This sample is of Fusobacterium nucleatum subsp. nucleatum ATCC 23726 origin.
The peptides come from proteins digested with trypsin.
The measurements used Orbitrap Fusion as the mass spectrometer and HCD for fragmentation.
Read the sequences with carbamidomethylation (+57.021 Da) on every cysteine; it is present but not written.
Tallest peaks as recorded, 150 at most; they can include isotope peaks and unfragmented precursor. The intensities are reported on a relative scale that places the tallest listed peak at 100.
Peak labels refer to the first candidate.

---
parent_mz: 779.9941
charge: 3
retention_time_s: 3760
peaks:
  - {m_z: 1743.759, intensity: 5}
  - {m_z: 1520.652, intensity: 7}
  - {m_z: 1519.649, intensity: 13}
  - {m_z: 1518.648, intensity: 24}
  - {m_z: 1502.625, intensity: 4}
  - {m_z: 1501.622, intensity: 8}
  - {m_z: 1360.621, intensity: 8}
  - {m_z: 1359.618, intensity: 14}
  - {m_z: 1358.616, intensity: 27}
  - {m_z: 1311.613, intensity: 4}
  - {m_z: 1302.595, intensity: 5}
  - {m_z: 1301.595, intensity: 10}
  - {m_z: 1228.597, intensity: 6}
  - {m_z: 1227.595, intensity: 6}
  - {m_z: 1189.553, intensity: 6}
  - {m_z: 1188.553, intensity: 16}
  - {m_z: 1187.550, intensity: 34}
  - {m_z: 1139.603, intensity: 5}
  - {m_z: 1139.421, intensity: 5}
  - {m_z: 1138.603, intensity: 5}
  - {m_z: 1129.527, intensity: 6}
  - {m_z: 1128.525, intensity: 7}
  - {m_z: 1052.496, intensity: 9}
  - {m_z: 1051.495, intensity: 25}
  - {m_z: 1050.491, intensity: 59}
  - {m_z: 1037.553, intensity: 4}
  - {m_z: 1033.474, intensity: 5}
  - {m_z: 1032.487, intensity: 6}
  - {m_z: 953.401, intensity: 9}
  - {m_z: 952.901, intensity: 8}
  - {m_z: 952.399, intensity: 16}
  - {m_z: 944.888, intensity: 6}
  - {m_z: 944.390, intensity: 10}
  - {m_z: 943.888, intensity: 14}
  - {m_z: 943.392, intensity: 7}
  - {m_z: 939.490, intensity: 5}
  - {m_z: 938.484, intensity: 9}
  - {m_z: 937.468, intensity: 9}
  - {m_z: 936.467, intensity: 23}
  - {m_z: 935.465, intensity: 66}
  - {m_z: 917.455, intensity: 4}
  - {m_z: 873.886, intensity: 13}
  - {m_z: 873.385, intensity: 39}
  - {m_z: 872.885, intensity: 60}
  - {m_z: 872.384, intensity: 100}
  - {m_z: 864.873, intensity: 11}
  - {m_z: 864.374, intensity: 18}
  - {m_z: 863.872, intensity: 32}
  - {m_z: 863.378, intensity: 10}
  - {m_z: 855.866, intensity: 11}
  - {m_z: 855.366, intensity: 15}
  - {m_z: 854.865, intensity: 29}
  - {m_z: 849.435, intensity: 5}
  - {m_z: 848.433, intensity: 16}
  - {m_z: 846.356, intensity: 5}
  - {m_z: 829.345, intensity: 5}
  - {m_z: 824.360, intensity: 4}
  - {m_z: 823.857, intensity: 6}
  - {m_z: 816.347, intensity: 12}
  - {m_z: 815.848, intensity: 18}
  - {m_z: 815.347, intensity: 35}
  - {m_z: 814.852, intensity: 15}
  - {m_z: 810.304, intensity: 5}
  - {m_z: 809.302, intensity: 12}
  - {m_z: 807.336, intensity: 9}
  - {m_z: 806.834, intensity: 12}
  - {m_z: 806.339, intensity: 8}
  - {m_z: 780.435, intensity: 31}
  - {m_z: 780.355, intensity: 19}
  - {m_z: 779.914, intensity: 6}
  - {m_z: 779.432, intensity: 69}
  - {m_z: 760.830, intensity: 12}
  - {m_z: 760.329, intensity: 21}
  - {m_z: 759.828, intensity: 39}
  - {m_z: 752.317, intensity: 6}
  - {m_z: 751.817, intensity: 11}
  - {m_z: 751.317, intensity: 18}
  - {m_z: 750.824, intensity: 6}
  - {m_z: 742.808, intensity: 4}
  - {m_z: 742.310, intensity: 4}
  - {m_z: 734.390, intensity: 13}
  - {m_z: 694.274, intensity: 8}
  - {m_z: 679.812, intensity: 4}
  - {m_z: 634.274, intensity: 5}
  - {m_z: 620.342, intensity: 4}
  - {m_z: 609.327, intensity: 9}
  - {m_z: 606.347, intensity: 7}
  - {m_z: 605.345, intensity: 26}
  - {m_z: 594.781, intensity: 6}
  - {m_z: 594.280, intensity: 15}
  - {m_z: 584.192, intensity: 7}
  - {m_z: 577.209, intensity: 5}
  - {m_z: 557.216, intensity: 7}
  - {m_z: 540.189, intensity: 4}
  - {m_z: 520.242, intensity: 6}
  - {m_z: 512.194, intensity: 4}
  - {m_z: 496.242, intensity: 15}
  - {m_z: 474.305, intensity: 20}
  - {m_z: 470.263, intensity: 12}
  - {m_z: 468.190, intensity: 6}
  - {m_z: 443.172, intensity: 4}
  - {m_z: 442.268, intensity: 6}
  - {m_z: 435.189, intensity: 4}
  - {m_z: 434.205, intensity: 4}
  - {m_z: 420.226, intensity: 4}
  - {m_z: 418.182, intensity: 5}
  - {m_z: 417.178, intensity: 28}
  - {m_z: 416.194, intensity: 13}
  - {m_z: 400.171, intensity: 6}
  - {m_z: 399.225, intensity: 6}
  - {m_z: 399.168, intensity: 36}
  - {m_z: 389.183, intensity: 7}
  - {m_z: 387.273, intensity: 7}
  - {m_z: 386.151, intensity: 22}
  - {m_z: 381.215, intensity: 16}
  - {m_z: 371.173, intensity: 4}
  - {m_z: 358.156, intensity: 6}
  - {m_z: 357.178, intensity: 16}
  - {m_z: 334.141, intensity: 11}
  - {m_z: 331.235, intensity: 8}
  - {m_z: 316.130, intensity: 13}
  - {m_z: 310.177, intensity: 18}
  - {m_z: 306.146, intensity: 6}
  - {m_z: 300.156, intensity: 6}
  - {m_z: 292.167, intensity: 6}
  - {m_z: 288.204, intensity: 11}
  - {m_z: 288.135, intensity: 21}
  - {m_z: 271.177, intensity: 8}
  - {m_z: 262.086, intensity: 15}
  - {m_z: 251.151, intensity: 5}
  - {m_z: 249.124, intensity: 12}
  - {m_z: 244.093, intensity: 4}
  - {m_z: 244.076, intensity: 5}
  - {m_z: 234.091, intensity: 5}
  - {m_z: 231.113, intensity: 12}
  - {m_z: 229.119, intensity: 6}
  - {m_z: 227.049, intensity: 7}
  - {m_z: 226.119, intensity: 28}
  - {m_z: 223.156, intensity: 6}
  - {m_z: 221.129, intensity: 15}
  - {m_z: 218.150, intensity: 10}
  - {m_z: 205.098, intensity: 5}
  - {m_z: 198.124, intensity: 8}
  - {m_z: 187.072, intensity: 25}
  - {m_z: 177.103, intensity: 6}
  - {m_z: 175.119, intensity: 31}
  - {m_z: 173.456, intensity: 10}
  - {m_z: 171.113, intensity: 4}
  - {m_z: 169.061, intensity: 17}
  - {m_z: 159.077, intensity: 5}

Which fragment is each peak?
175.12 (y1 +R); 288.20 (y2 +I); 387.27 (y3 +V); 474.31 (y4 +S); 605.35 (y5 +M); 734.39 (y6 +E); 848.43 (y7 +N); 935.47 (y8 +S); 1050.49 (y9 +D); 1187.55 (y10 +H); 594.28 (y10^2); 1301.60 (y11 +N); 1358.62 (y12 +G); 679.81 (y12^2); 1518.65 (y13 +C); 759.83 (y13^2); 823.86 (y14^2 +Q); 1743.76 (y15 +P); 872.38 (y15^2); 952.40 (y16^2 +C); 187.07 (b2 +EG); 334.14 (b3 +F); 435.19 (b4 +T); 271.18 (y2-NH3); 917.46 (y8-H2O); 1032.49 (y9-H2O); 1033.47 (y9-NH3); 1501.62 (y13-NH3); 750.82 (y13-H2O^2); 751.32 (y13-NH3^2); 814.85 (y14-H2O^2); 815.35 (y14-NH3^2); 863.38 (y15-H2O^2); 863.87 (y15-NH3^2); 943.39 (y16-H2O^2); 943.89 (y16-NH3^2); 169.06 (b2-H2O); 316.13 (b3-H2O); 417.18 (b4-H2O); 577.21 (b5-H2O); 159.08 (a2); 306.15 (a3); 177.10 (internal GF-CO); 198.12 (internal PQ-CO); 205.10 (internal GF); 221.13 (internal FT-CO); 226.12 (internal PQ); 231.11 (internal FT-H2O); 234.09 (internal TC-CO); 244.08 (internal TC-H2O); 244.09 (internal NE); 249.12 (internal FT); 262.09 (internal TC); 386.15 (internal CPQ); 443.17 (internal PQCG); 557.22 (internal PQCGN); 694.27 (internal PQCGNH); 418.18 (b4-H2O 13C); 594.78 (y10^2 13C); 606.35 (y5 13C); 751.82 (y13-NH3^2 13C); 752.32 (y13-NH3^2 13C2); 760.33 (y13^2 13C); 760.83 (y13^2 13C2); 815.85 (y14-NH3^2 13C); 816.35 (y14-NH3^2 13C2); 824.36 (y14^2 13C); 849.44 (y7 13C); 864.37 (y15-NH3^2 13C); 864.87 (y15-NH3^2 13C2); 872.89 (y15^2 13C); 873.39 (y15^2 13C2); 873.89 (y15^2 13C3); 936.47 (y8 13C); 937.47 (y8 13C2); 944.39 (y16-NH3^2 13C); 944.89 (y16-NH3^2 13C2); 952.90 (y16^2 13C); 953.40 (y16^2 13C2); 1051.50 (y9 13C); 1052.50 (y9 13C2); 1188.55 (y10 13C); 1189.55 (y10 13C2); 1302.60 (y11 13C); 1359.62 (y12 13C); 1360.62 (y12 13C2); 1502.63 (y13-NH3 13C); 1519.65 (y13 13C); 1520.65 (y13 13C2)

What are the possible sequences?
EGFTCPQCGNHDSNEMSVIR (99%)

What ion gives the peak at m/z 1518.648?
You are looking at y13 at m/z 1518.648, which corresponds to the last 13 residues (CGNHDSNEMSVIR), charge 1+.